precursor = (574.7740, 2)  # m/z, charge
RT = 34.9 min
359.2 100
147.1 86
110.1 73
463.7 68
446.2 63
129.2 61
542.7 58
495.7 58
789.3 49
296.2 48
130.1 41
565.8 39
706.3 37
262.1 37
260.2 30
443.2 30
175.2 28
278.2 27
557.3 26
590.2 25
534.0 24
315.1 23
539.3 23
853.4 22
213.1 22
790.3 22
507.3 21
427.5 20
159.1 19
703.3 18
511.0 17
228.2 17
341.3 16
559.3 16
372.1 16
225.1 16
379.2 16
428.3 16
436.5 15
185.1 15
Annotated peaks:
147.1	y1
262.1	y2
359.2	y3
446.2	y4
559.3	y5
706.3	y6
853.4	y7
427.5	y7++
495.7	y8++
539.3	y9++
159.1	b2
296.2	b3
443.2	b4
590.2	b5
703.3	b6
341.3	y3-H2O
278.2	b3-H2O
565.8	prec-H2O++
110.1	imm H
Sequence: ASHM[+15.9949]FLSPDK
Probability correct: 0.99
Close rivals: none found
PTMs: oxidation on M4 | Calculated mass: 1147.5332 Da | Error: +0.2 ppm | Explained intensity: 56% | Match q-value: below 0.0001 | Measured neutral mass: 1147.533 Da | Stretches of unproven order: none

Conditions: This one is from Salmonella phage SPN3US. The sample: material: cells; medium: M9CA medium with glucose. Digestion: trypsin. The spectra were recorded on Orbitrap Fusion Lumos. Fragment m/z values are accurate only to about 0.5.